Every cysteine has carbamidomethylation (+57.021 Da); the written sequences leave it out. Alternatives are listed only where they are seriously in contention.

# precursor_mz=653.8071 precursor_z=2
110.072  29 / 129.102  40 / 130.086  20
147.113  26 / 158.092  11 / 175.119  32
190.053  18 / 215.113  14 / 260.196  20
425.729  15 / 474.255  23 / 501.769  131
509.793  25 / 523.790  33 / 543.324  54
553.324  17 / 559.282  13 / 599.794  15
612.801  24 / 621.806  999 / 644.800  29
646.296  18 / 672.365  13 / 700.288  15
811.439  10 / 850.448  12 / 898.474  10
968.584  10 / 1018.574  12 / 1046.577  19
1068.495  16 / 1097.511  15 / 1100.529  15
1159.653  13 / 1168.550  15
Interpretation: (ac)-M(ox)DSSREPTLGR [confident]
Mods: acetylation on the N-terminus and oxidation on M1 | Calculated monoisotopic mass: 1305.5983 Da | From protein: Secretagogin (SCGN, O76038) | Species: Homo sapiens | Observed mass: 1305.600 Da | Order not shown by the fragments: S3-R5, P7-G10
Matched peaks: 621.806 -> prec-CH4SO++, 501.769 -> y9++, 543.324 -> y5, 175.119 -> y1, 644.800 -> prec-H2O++, 190.053 -> b1, 1068.495 -> b10-CH4SO, 700.288 -> b6-CH4SO, 1100.529 -> y10-NH3, 215.113 -> y2-NH3, 672.365 -> y6, 559.282 -> y10++, 158.092 -> y1-NH3, 811.439 -> y7-NH3, 898.474 -> y8-NH3

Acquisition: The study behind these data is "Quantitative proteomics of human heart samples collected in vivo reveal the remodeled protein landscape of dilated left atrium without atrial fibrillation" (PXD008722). Taxon: Homo sapiens. Sample details: material: right atrium biopsy; clinical group: mitral valve regurgitation; fraction: 7. Digest: trypsin. The fragmentation method was HCD, and the measurements were made on Q Exactive.